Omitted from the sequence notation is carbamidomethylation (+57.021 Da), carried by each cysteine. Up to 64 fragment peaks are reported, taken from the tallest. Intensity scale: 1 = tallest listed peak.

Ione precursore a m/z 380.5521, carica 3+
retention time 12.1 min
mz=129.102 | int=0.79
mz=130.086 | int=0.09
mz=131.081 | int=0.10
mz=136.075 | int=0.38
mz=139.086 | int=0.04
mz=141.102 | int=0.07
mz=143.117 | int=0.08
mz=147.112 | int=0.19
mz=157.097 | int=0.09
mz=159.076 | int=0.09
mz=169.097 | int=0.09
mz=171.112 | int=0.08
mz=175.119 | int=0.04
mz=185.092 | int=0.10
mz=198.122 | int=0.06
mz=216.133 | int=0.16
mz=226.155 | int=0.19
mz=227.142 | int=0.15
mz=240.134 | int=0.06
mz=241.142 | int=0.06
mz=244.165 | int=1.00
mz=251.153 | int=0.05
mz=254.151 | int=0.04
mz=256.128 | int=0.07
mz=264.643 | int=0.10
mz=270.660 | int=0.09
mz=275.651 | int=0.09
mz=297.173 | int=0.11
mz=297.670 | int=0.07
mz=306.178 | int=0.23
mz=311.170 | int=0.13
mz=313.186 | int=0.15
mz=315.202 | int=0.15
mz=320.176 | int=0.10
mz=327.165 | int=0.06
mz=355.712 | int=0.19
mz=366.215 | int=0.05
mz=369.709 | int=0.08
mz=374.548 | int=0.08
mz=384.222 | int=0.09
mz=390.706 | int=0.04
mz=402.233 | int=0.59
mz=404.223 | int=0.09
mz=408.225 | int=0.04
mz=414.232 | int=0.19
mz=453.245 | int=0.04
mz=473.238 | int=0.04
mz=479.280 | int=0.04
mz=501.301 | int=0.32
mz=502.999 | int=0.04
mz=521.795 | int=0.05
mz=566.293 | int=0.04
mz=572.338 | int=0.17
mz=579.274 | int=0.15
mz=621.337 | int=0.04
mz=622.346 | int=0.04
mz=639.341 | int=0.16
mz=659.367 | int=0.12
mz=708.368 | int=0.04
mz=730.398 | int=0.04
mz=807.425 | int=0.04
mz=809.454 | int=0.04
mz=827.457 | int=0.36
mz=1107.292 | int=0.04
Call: PSKPASAVSAPK (confidence 0.99)
PTMs: none; Precursor error: -0.1 ppm; Share of listed intensity explained: 77%; Bonds covered: 11 of 11; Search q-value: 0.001; Neutral mass: 1138.634 Da; Peptide ends: one end was not made by the enzyme
Marked peaks: 147.11 y1+ | 244.17 y2+ | 315.20 y3+ | 402.23 y4+ | 501.30 y5+ | 251.15 y5++ | 572.34 y6+ | 659.37 y7+ | 730.40 y8+ | 827.46 y9+ | 414.23 y9++ | 521.80 y11++ | 185.09 b2+ | 313.19 b3+ | 157.10 b3++ | 241.14 b5++ | 639.34 b7+ | 320.18 b7++ | 369.71 b8++ | 129.10 y1-H2O+ | 130.09 y1-NH3+ | 226.16 y2-H2O+ | 227.14 y2-NH3+ | 384.22 y4-H2O+ | 809.45 y9-H2O+ | 275.65 b6-H2O++ | 621.34 b7-H2O+ | 311.17 b7-H2O++ | 807.43 b9-H2O+ | 404.22 b9-H2O++ | 374.55 precursor-H2O+++ | 131.08 AS-CO internal | 141.10 PA-CO internal | 143.12 AV-CO internal | 159.08 AS internal | 169.10 PA internal | 171.11 AV internal | 198.12 SK-H2O internal | 216.13 SK internal | 256.13 PAS internal | 327.17 PASA internal

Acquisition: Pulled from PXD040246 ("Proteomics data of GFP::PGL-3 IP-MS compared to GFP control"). The sample was prepared from Caenorhabditis elegans. Protein digestion was performed with trypsin. Tandem mass spectra were obtained on Orbitrap Exploris 480 by means of HCD fragmentation.